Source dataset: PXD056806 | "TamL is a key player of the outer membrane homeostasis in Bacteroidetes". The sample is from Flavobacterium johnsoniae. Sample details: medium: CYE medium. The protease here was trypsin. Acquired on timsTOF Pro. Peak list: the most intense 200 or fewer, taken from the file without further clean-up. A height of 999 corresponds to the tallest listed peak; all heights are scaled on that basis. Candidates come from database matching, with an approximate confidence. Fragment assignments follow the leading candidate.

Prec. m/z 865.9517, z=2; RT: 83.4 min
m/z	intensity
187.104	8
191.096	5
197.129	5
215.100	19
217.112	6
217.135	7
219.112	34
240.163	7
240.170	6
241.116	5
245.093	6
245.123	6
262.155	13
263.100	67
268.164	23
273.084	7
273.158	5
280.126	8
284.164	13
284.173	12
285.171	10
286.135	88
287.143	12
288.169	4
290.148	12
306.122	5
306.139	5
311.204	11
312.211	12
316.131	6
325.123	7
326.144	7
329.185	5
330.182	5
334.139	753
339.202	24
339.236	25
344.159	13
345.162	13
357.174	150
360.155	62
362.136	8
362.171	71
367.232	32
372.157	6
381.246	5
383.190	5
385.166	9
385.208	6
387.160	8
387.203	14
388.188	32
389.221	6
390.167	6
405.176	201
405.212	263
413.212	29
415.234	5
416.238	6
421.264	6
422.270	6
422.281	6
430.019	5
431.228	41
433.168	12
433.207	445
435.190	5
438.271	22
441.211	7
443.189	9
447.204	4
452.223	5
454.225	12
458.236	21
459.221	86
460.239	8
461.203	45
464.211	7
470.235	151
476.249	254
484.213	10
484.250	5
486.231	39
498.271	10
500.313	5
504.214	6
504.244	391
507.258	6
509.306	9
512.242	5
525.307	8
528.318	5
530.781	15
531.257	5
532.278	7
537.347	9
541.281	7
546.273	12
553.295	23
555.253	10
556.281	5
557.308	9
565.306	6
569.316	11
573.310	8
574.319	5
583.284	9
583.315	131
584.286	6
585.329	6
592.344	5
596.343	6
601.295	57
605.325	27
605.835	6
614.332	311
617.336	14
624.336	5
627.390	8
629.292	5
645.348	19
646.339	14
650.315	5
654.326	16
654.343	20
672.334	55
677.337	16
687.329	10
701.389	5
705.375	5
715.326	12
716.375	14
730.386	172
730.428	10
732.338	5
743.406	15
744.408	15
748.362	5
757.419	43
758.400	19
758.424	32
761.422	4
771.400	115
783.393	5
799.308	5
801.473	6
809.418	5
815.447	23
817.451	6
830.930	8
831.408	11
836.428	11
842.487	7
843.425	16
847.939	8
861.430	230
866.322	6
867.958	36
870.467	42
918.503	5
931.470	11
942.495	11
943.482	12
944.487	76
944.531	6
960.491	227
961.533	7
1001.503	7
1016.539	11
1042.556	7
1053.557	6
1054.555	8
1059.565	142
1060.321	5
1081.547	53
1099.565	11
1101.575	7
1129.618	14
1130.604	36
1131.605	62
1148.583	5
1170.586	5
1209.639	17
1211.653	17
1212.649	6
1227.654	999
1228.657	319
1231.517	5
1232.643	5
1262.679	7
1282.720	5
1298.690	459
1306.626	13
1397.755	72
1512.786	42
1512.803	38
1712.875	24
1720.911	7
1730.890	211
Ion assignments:
* 284.173 = y2 +HK
* 413.212 = y3 +E
* 470.235 = y4 +G
* 583.315 = y5 +L
* 730.386 = y6 +F
* 861.430 = y7 +M
* 960.491 = y8 +V
* 1059.565 = y9 +V
* 1130.604 = y10 +A
* 1227.654 = y11 +P
* 614.332 = y11(2+)
* 1298.690 = y12 +A
* 1397.755 = y13 +V
* 1512.786 = y14 +D
* 219.112 = b2 +AF
* 334.139 = b3 +D
* 433.207 = b4 +V
* 504.244 = b5 +A
* 601.295 = b6 +P
* 672.334 = b7 +A
* 771.400 = b8 +V
* 870.467 = b9 +V
* 1001.503 = b10 +M
* 1148.583 = b11 +F
* 452.223 = y4-18
* 565.306 = y5-18
* 843.425 = y7-18
* 942.495 = y8-18
* 1209.639 = y11-18
* 605.325 = y11-18(2+)
* 316.131 = b3-18
* 486.231 = b5-18
* 583.284 = b6-18
* 654.326 = b7-18
* 405.212 = a4
* 476.249 = a5
* 743.406 = a8
* 1730.890 = prec
* 215.100 = int(DV)
* 263.100 = int(FD)
* 268.164 = int(VAP)
* 330.182 = int(VVM)
* 339.202 = int(VAPA)
* 362.171 = int(FDV)
* 367.232 = int(PAVV)
* 383.190 = int(DVAP)
* 498.271 = int(PAVVM)
* 584.286 = b6-18 isotope
* 1228.657 = y11 isotope
Candidates, best first:
* AFDVAPAVVMFLGEHK [99%]
Modified residues: none
Formula: C81H123N19O21S
Theoretical neutral mass: 1729.8862 Da
From protein: Outer membrane protein beta-barrel domain-containing protein (Fjoh_1311, A5FKD0)
Residues: 134-149
Cleavage: one end was not made by the enzyme
Residues whose order the peaks leave open: A1-F2, H15-K16